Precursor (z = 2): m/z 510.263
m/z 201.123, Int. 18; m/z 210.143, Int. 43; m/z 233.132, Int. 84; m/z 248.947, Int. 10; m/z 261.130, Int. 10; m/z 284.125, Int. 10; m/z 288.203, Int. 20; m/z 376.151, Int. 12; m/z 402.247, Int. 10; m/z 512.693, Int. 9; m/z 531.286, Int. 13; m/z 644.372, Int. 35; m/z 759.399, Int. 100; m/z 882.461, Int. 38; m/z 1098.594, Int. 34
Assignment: M(ox)IDLEQVR
Assignment confidence: 0.99
Intensity explained: 59%
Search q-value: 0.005
Protein match: Aspartyl/glutamyl-tRNA(Asn/Gln) amidotransferase subunit C (gatC, B1XNN1)
Protein positions: 1-8
Observed mass: 1018.511 Da
Peak assignments: y3 at 402.247, y4 at 531.286, y5 at 644.372, y6 at 759.399, b2 at 261.130, b3 at 376.151, a2 at 233.132

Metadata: The study covers Synechococcus sp. and Picosynechococcus sp. PCC 7002. Sample details: strain: PCC 7002; material: cells; medium: A+ medium, 37 °C, continuous light; treatment: biotin-phenol 2.5 mM 30 min then H2O2 10 mM 1 min (APEX2 labelling); extract: streptavidin enrichment of biotinylated proteins, on-bead trypsin digest. Enzymatic digestion was performed using trypsin. Acquisition was done on Q Exactive HF-X. Multiply charged fragments may be listed at their singly charged m/z, since the data were charge-deconvoluted.